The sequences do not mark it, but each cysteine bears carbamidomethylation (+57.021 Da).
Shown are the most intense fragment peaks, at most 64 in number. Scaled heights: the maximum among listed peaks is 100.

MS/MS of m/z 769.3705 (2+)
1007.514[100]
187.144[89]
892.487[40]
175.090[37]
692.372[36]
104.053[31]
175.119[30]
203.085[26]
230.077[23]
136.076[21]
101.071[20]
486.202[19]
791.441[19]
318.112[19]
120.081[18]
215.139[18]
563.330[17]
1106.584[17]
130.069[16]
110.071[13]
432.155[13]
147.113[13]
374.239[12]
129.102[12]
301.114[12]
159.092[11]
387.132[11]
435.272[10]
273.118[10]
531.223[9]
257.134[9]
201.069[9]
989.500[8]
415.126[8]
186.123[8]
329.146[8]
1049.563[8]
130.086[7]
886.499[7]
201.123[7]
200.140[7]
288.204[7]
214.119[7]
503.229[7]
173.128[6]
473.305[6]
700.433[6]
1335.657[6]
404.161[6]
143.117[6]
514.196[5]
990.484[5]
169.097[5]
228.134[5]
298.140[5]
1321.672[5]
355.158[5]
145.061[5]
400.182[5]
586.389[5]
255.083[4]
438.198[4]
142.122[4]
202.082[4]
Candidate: MADNVDTVEQFLR
Confidence: 0.99
Mods: none | Chemical formula: C65H104N18O23S | Calculated mass: 1536.7242 Da | Precursor error: +1.4 ppm | Intensity explained: 62% | Bonds covered: 11 of 12 | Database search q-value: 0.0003 | Precursor neutral mass: 1536.726 Da
Fragment ions:
m/z 1007.514: y8
m/z 892.487: y7
m/z 175.090: a2
m/z 692.372: y5
m/z 104.053: M immonium
m/z 175.119: y1
m/z 203.085: b2
m/z 230.077: DN internal
m/z 101.071: Q immonium
m/z 791.441: y6
m/z 318.112: b3
m/z 120.081: F immonium
m/z 563.330: y4
m/z 1106.584: y9
m/z 432.155: b4
m/z 301.114: ADN internal
m/z 435.272: y3
m/z 531.223: b5
m/z 989.500: y8-H2O
m/z 415.126: b4-NH3
m/z 186.123: NV-CO internal
m/z 329.146: DNV internal
m/z 201.123: TV internal
m/z 288.204: y2
m/z 214.119: NV internal
m/z 503.229: a5
m/z 173.128: TV-CO internal
m/z 1335.657: y11
m/z 404.161: a4
m/z 514.196: b5-NH3
m/z 990.484: y8-NH3
m/z 400.182: ADNV internal
m/z 202.082: DN-CO internal

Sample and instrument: Digestion protease: trypsin. The mass spectrometer used for acquisition was Q Exactive. Peaks come from MaxQuant's processed lists, in which most multiply charged fragments are given as 1+.